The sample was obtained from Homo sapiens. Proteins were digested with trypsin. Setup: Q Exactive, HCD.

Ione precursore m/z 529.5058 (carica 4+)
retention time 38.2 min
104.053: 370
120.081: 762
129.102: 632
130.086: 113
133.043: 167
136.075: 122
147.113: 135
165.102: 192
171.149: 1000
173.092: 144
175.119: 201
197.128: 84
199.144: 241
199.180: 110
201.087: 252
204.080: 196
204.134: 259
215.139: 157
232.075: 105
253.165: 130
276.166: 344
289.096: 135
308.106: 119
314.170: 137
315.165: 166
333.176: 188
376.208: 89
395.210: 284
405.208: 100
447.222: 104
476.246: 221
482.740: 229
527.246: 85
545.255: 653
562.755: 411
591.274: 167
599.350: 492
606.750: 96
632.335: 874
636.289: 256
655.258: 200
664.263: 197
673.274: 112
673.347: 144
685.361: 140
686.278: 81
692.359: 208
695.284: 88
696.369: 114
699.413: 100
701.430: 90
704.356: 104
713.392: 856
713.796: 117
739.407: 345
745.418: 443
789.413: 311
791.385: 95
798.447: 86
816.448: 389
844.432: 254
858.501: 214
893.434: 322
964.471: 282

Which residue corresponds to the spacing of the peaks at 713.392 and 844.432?
With a residue mass of 131.040, methionine (M) matches the gap of 131.040.

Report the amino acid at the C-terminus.
Lysine (K).

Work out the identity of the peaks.
104.053,Imm-M
120.081,Imm-F
129.102,y1-H2O+
130.086,y1-NH3+
133.043,Imm-C(cam)
136.075,Imm-Y
147.113,y1+
197.128,int IT-H2O
204.080,int C[Carbamidomethyl]A-CO
204.134,y2+
215.139,int IT
232.075,int C[Carbamidomethyl]A
253.165,b2-NH3+
289.096,int C[Carbamidomethyl]AG
308.106,int FC[Carbamidomethyl]
315.165,y3-H2O+
333.176,y3+
447.222,y8++
482.740,y9++
527.246,y5-H2O+
545.255,y5+
562.755,y10++
599.350,b5+
636.289,y11++
673.347,y6+
696.369,b6-NH3+
713.392,b6+
844.432,b7+
893.434,y8+
964.471,y9+

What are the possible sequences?
IRITDNMFC[Carbamidomethyl]AGYKPDEGK, high, 99%